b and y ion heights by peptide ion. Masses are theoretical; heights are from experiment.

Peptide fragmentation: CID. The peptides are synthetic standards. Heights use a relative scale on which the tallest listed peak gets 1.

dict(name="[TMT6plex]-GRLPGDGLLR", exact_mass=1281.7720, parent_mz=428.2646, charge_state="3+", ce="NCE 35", MZ=[175.119,222.150,278.692,288.203,327.218,355.729,364.208,401.287,413.243,441.753,443.293,458.309,498.295,554.837,556.377,573.336,630.357,727.410,840.494,882.500,995.584,996.595], intensity=[0.150,0.080,0.040,0.040,0.030,0.050,0.260,0.020,1.000,0.150,0.010,0.450,0.440,0.230,0.050,0.070,0.140,0.110,0.010,0.030,0.040,0.010], ann=["y1","b2 2+","b3 2+","y2","b4 2+","b5 2+","y7 2+","y3","b6 2+","b7 2+","b2","y4","b8 2+","b9 2+","b3","y5","y6","y7","y8","b7","b8","y9"])

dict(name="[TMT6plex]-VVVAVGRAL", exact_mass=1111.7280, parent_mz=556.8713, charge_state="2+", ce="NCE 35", MZ=[203.139,329.239,359.240,416.262,428.307,455.805,491.324,515.330,527.375,586.367,598.413,685.436,697.481,754.502,784.504], intensity=[0.030,0.450,0.010,0.080,0.330,1.000,0.180,0.090,0.350,0.240,0.490,0.410,0.330,0.130,0.830], ann=["y2","b1","y3","y4","b2","b7 2+","b8 2+","y5","b3","y6","b4","y7","b5","b6","y8"])

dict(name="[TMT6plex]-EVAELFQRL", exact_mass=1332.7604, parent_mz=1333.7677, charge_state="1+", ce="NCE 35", MZ=[416.262,458.281,529.318,563.330,658.361,676.414,771.445,805.457,876.494,918.513,975.562,1046.572,1202.673], intensity=[0.020,0.130,0.190,0.140,0.580,0.500,0.610,0.040,0.060,0.470,1.000,0.450,0.590], ann=["y3","b2","b3","y4","b4","y5","b5","y6","y7","b6","y8","b7","b8"])